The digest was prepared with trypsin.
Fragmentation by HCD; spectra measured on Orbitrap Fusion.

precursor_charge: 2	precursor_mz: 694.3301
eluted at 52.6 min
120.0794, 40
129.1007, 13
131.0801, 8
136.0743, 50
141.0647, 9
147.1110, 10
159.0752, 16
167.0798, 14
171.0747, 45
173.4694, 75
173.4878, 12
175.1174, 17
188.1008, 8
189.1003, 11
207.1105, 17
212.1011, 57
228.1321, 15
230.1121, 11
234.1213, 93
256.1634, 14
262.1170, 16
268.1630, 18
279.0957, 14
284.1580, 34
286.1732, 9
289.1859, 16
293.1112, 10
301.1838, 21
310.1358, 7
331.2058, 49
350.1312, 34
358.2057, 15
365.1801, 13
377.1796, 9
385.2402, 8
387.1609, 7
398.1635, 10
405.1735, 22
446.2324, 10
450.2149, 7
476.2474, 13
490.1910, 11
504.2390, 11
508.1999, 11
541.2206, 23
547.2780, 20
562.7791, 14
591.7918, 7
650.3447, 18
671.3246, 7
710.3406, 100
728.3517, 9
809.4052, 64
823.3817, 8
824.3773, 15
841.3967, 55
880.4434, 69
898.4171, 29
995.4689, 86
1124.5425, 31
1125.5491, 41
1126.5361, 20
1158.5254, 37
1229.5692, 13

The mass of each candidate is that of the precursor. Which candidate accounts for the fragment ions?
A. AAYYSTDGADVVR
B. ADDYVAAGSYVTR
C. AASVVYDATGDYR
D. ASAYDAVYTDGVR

Candidate D, ASAYDAVYTDGVR. Ion types: b and y; matched: 1 for A, 1 for B, 3 for C and 13 for D.

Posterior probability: 0.99
Annotated peaks:
* 175.1174 = y1+
* 331.2058 = y3+
* 446.2324 = y4+
* 547.2780 = y5+
* 710.3406 = y6+
* 809.4052 = y7+
* 880.4434 = y8+
* 995.4689 = y9+
* 1158.5254 = y10+
* 1229.5692 = y11+
* 159.0752 = b2+
* 230.1121 = b3+
* 508.1999 = b5+
* 141.0647 = b2-H2O+
* 212.1011 = b3-H2O+
* 490.1910 = b5-H2O+
* 131.0801 = a2+
* 279.0957 = internal YD
* 350.1312 = internal AYD
* 136.0743 = immonium Y